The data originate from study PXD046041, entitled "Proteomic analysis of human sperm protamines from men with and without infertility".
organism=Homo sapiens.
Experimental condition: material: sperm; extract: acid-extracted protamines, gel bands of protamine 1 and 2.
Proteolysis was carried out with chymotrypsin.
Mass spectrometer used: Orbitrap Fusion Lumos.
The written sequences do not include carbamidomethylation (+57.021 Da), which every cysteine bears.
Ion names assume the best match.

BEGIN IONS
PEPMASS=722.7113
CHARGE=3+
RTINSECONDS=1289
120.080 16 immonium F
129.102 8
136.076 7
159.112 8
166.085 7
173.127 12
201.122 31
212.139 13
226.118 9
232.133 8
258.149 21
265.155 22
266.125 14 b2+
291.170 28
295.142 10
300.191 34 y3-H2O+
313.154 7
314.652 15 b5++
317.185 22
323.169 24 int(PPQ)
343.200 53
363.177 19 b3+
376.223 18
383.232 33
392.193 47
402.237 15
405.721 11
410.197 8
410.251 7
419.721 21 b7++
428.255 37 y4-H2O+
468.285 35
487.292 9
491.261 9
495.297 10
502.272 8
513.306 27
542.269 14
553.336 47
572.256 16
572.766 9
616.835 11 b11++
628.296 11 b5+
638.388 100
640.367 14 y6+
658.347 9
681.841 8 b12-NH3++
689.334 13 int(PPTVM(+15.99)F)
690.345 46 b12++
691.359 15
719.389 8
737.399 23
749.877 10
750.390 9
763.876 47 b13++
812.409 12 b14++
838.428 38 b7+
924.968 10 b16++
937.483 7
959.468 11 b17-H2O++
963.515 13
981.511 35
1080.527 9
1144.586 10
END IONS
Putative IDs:
  HQPHQPLPPTVM(+15.99)FPPQSVL (confidence 0.98)
Mods: oxidation on M12; Monoisotopic mass: 2165.1092 Da; Backbone bonds with an ion: 9 of 18; Measured neutral mass: 2165.112 Da; Termini: one end was not made by the enzyme; Order not fixed by the main ion series: H1-Q2, H4-Q5, P6-L7, P8-V11, P15-Q16, S17-L19